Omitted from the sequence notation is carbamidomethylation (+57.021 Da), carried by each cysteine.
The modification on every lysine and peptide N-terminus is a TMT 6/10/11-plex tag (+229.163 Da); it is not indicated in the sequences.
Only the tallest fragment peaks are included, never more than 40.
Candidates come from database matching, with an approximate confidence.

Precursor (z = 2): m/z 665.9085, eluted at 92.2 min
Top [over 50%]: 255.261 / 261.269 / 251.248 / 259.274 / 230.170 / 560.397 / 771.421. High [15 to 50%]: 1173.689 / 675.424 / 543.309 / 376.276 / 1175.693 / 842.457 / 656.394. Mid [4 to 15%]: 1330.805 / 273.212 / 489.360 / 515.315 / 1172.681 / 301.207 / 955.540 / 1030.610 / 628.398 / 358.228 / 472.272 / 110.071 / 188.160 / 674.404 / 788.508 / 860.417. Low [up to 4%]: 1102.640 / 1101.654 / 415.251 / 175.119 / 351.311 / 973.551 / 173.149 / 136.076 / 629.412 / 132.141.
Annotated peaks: 230.170 (intact tag); 273.212 (a(1)); 301.207 (b(1)); 358.228 (b(2)); 376.276 (y(1)); 415.251 (b(3)); 472.272 (b(4)); 489.360 (y(2)); 515.315 (a(5)); 543.309 (b(5)); 560.397 (y(3)); 628.398 (a(6)); 656.394 (b(6)); 675.424 (y(4)); 771.421 (b(7)); 788.508 (y(5)); 842.457 (b(8)); 955.540 (b(9)); 1030.610 (y(9)); 1330.805 (precursor)
Candidates:
* AGGGALN(deam)ALK [secure]
Modified residues: deamidation on N7 | Calculated monoisotopic mass: 1329.8022 Da | Explained intensity: 44% | Cleavages seen: 9 of 9 | From protein: Tropomyosin (MGAL_10B038529, A0A8B6F9E9) | Neutral mass: 1329.802 Da | Order not shown by the fragments: none

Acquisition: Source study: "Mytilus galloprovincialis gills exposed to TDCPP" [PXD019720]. The specimen is from Mytilus galloprovincialis. Sample details: run type: fraction series; material: gills; mixed conditions: control, solvent control (acetone) and TDCPP 10 µg/L at 7 and 28 days; extract: high pH reversed-phase peptide fraction; fraction: fraction 4. Protease: trypsin. Instrument: LTQ Orbitrap Elite.